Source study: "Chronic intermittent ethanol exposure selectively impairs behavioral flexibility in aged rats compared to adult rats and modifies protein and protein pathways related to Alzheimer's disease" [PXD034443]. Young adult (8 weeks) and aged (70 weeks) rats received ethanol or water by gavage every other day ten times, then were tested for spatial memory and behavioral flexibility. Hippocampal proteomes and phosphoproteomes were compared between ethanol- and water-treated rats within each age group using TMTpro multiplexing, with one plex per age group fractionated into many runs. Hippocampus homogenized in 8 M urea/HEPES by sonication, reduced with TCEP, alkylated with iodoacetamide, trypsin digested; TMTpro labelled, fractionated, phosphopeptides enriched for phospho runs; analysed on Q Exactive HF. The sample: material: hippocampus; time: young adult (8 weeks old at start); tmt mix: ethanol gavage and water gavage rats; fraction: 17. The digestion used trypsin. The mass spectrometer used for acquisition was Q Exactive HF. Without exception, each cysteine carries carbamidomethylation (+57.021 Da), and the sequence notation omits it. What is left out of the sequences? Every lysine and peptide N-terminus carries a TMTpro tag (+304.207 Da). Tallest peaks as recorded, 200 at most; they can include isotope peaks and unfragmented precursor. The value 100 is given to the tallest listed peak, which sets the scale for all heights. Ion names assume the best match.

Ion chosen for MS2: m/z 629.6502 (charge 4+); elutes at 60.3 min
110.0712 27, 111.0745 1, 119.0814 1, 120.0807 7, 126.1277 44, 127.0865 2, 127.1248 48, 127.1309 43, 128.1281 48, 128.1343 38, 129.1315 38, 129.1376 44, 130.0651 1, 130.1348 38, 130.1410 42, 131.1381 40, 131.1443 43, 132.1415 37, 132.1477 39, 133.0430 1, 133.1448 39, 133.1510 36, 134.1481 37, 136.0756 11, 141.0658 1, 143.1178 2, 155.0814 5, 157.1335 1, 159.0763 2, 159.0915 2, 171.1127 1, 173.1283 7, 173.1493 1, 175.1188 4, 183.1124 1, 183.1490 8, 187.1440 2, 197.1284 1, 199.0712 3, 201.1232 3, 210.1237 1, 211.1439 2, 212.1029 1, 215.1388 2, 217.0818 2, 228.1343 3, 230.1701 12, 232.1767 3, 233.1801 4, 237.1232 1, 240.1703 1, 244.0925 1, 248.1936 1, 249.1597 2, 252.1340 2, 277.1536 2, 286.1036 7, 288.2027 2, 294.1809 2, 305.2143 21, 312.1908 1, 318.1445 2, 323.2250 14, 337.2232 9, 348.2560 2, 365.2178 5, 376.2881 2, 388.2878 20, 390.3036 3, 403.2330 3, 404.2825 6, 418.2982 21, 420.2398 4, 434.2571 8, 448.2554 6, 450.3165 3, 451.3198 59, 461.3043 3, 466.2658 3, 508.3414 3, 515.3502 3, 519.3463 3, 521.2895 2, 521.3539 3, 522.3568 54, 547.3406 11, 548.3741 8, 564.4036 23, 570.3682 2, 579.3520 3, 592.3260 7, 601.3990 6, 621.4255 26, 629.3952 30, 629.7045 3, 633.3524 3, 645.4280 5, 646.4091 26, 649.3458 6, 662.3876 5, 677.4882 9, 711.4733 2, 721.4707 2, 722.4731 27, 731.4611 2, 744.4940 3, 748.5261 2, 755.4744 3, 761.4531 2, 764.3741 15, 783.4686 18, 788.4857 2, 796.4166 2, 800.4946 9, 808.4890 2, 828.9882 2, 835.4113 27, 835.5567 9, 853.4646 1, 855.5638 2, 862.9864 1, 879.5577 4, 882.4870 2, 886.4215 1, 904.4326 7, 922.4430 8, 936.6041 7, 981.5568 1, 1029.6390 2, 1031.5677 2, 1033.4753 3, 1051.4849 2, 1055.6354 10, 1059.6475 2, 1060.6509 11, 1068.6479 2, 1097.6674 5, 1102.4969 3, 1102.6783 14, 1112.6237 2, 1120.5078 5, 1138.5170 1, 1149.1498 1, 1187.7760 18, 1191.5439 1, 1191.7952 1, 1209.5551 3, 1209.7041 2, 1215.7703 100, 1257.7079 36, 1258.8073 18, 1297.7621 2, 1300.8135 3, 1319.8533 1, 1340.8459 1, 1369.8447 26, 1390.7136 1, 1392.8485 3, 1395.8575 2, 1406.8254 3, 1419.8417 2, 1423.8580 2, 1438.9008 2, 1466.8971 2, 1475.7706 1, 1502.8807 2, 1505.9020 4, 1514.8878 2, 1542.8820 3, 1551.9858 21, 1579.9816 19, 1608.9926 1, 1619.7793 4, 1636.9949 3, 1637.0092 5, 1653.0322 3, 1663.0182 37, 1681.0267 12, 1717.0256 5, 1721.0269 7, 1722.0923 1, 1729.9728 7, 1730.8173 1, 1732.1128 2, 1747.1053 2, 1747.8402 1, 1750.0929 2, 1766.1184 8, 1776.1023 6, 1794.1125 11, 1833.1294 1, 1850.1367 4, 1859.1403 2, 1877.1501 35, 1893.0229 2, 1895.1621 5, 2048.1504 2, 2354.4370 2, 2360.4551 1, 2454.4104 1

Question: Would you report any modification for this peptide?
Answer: Negative.

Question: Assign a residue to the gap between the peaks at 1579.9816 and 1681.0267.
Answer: The step is 101.0451; threonine (T) has residue mass 101.0477 and matches it.

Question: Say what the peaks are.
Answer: y1 +K (451.3198); y2 +A (522.3568); y3 +V (621.4255); y4 +T (722.4731); y5 +L (835.5567); y6 +T (936.6041); y10 (1300.8135); b1 +E (434.2571); b2 +I (547.3406); b3 +V (646.4091); b4 +H (783.4686); b5 +K (1215.7703); b7 +PG (1369.8447); b8 +P (1466.8971); b9 +I (1579.9816); b10 +T (1681.0267); b11 +L (1794.1125); b12 +T (1895.1621); b10-H2O (1663.0182); b11-H2O (1776.1023); b12-H2O (1877.1501); a2 (519.3463); a4 (755.4744); a5 (1187.7760); a8 (1438.9008); a9 (1551.9858); a10 (1653.0322); a11 (1766.1184); internal PG-CO (127.0865); internal VA-CO (143.1178); internal PG (155.0814); internal VA (171.1127); internal TV-CO (173.1283); internal TV-H2O (183.1124); internal PI-CO (183.1490); internal IT-CO (187.1440); internal IT-H2O (197.1284); internal TV (201.1232); internal PI (211.1439); internal IT (215.1388); internal PGP (252.1340); internal PIT-H2O (294.1809); internal PIT (312.1908); internal PGPI (365.2178); internal PGPIT (466.2658); internal HK (570.3682); internal PGPITL (579.3520); immonium H (110.0712); tag ion (305.2143); reporter (126.1277); reporter (127.1248); reporter (127.1309); reporter (128.1281); reporter (128.1343); reporter (129.1315); reporter (129.1376); reporter (130.1348); reporter (130.1410); reporter (131.1381); reporter (131.1443); reporter (132.1415); reporter (132.1477); reporter (133.1448); reporter (133.1510); reporter (134.1481); immonium H+i (111.0745)

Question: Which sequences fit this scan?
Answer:
#1 EIVHKPGPITLTVAK: 99%